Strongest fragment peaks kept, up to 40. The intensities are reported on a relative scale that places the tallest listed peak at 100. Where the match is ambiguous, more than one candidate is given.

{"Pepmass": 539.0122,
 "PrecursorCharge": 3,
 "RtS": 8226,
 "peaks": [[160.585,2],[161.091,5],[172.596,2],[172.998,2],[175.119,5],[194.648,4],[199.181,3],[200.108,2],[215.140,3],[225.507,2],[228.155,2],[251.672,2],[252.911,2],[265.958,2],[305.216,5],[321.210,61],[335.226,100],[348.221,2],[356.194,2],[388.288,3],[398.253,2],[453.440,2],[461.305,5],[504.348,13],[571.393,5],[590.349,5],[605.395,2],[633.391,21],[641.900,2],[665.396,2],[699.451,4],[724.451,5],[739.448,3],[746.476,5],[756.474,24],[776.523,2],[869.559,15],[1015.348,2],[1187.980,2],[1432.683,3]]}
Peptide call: AK(+304.21)ELLGQGLLLR
Assignment confidence: secure, 99%
Elemental formula: C67[13C]7H132N18[15N]2O19 | Bonds covered: 7 of 11 | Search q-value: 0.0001 | Species: Mus musculus | Measured neutral mass: 1614.015 Da | Residues whose order the peaks leave open: A1-K2, G8-L11
Annotation: y1 at 175.119, tag ion at 305.216, int. LGQG at 356.194, b2 at 504.348, y5 at 571.393, a3 at 605.395, b3 at 633.391, y6 at 699.451, y7-NH3 at 739.448, b4 at 746.476, y7 at 756.474, y8 at 869.559

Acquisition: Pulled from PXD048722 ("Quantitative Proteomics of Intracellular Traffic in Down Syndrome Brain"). Sample origin: Mus musculus. Experimental condition: strain: Ts65Dn x B6C3F1 offspring; material: cerebral cortex synaptic fraction; extract: Triton-insoluble synaptic fraction. The digestion used trypsin. MS instrument: Orbitrap Fusion.